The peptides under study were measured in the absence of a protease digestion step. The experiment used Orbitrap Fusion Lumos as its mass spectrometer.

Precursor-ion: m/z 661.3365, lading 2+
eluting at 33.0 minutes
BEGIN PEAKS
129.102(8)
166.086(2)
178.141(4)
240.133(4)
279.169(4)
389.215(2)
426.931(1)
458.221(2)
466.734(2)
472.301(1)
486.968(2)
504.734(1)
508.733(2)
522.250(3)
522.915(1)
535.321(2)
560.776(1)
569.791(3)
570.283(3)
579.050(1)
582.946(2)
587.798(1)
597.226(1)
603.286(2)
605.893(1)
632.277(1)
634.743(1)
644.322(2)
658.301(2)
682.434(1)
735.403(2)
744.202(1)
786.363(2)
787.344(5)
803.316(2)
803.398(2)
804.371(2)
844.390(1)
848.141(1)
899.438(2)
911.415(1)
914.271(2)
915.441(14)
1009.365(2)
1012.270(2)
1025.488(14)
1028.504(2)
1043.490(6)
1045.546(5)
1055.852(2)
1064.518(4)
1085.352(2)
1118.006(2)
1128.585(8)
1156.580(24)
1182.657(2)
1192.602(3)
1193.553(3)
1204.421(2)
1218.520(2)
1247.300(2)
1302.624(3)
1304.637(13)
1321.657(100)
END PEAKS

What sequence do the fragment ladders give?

The precursor sits at m/z 661.3365 with charge 2+, so the neutral mass is 1320.658 Da.

The y-ion series, read from the C-terminus, with a start of 19.018 (water plus a proton):
y1 166.086: +147.068 = F
y2 279.169: +113.083 = L/I
y4 535.321: +256.152 = a gap that may be K + Q (this step gives no order)
y6 735.403: +200.082 = a gap that may be A + E (this step gives no order)
y 1064.518: +329.115 = a gap of unknown composition
y 1193.553: +129.035 = E
From the last y ion up to MH+: 128.11 = K

Take a proton (1.007) as the start and read the b series from the N-terminus:
b 458.221: +457.214 = a gap of unknown composition
b 658.301: +200.080 = a gap that may be A + E, or C + P (this step gives no order)
b 787.344: +129.043 = E
b 915.441: +128.097 = K
b 1043.490: +128.049 = Q
b 1156.580: +113.090 = L/I
Remainder from the last b ion to MH+ minus water: 147.08 = F

b 458.221 plus y 1064.518 differs from the neutral mass plus two protons by 200.07 = a gap that may be A + E, or C + P (this step gives no order)
b 458.221 plus y 735.403 differs from the neutral mass plus two protons by 129.05 = E
b 658.301 plus y 735.403 differs from the neutral mass plus two protons by 71.03 = A

So far the sequence reads KE{200.07}EAEKQLF, with masses in place of the unread parts. Read L as L or I.

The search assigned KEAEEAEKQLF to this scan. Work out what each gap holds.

Gap 200.07 -> AE (200.080)
Calculated mass 1320.656 Da; observed 1320.658 Da.

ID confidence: 99%
Fragment assignments: y1 at 166.086; b2-H2O at 240.133; y2 at 279.169; y3-H2O at 389.215; b4 at 458.221; b9(2+) at 522.250; y4 at 535.321; b10-H2O(2+) at 569.791; b10-NH3(2+) at 570.283; b6 at 658.301; y6 at 735.403; b7 at 787.344; b8 at 915.441; b9-H2O at 1025.488; b9 at 1043.490; y9 at 1064.518; a10 at 1128.585; b10 at 1156.580; y10 at 1193.553; precursor at 1321.657